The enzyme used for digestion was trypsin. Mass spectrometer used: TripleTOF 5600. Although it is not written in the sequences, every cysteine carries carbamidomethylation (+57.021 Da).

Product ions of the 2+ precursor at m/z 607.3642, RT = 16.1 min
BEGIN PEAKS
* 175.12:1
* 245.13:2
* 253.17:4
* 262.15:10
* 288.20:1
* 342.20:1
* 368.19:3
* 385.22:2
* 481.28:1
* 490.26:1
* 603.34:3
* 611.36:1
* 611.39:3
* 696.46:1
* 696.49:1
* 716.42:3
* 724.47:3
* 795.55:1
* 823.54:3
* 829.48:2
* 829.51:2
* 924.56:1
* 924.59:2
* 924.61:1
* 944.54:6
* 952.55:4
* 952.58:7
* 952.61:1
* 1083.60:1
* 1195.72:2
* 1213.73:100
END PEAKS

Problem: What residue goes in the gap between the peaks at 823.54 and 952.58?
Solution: Gap 129.04: glutamate (E), residue mass 129.04.

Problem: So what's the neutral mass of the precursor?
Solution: With 1.00728 as the proton mass, (m/z − 1.00728) × 2 = 1212.714 Da.

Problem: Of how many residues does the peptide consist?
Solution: Its length is 10 residues.

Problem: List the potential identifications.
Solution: IRDLLIVESR
Posterior probability: 0.99

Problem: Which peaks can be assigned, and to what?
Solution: y1+ 175.12, y2-NH3+ 245.13, b2-NH3+ 253.17, y2+ 262.15, internal DLL 342.20, b3-NH3+ 368.19, b3+ 385.22, b4-NH3+ 481.28, y4+ 490.26, y5+ 603.34, b5+ 611.39, y6+ 716.42, b6+ 724.47, a7+ 795.55, b7+ 823.54, y7+ 829.51, a8+ 924.59, y8+ 944.54, b8+ 952.58, y9-NH3+ 1083.60, p+ 1213.73

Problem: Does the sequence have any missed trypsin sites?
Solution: After R2; 1 in total.